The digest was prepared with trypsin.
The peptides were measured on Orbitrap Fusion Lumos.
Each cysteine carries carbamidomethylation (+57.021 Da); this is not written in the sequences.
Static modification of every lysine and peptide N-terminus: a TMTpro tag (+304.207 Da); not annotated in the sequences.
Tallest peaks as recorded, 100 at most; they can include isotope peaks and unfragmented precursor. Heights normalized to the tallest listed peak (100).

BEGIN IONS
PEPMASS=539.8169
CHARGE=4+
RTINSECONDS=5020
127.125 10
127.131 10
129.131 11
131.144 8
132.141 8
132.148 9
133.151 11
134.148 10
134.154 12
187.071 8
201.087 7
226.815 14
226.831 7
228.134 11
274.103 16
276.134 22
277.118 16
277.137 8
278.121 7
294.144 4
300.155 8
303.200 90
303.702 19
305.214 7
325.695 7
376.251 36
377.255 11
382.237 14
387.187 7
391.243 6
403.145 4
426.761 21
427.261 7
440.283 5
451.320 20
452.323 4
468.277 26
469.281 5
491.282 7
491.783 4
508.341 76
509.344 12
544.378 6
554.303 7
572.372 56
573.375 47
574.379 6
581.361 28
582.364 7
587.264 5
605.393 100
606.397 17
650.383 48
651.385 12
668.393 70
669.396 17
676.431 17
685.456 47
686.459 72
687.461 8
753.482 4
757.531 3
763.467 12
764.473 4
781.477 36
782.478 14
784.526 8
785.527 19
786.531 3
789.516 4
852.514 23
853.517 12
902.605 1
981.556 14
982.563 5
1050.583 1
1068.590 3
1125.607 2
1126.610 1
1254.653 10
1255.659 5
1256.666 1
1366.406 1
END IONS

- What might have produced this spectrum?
  * YLSIAESGELLAPGK [99%]

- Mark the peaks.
  reporter 127.125
reporter 127.131
reporter 129.131
reporter 131.144
reporter 132.141
reporter 132.148
reporter 133.151
reporter 134.148
reporter 134.154
int. GE 187.071
int. AE 201.087
int. ESG 274.103
int. GEL 300.155
y3++ 303.200
y3++ iso1 303.702
tag ion 305.214
int. SGEL 387.187
int. ESGE 403.145
a1 440.283
y1 451.320
y1 iso1 452.323
b1 468.277
b1 iso1 469.281
y2 508.341
y2 iso1 509.344
b2 581.361
b2 iso1 582.364
y3 605.393
y3 iso1 606.397
b3-H2O 650.383
b3-H2O iso1 651.385
b3 668.393
b3 iso1 669.396
y4 676.431
a4 753.482
b4-H2O 763.467
b4-H2O iso1 764.473
b4 781.477
b4 iso1 782.478
y5 789.516
b5 852.514
b5 iso1 853.517
y6 902.605
b6 981.556
b6 iso1 982.563
b7-H2O 1050.583
b7 1068.590
b8 1125.607
b8 iso1 1126.610
b9 1254.653
b9 iso1 1255.659
b9 iso2 1256.666

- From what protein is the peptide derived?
  Transporter (Bd1738, Q6MM98), residues 20 to 34.

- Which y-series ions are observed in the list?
  y1, y2, y3, y4, y5 and y6.

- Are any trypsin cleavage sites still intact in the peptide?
  No missed cleavages.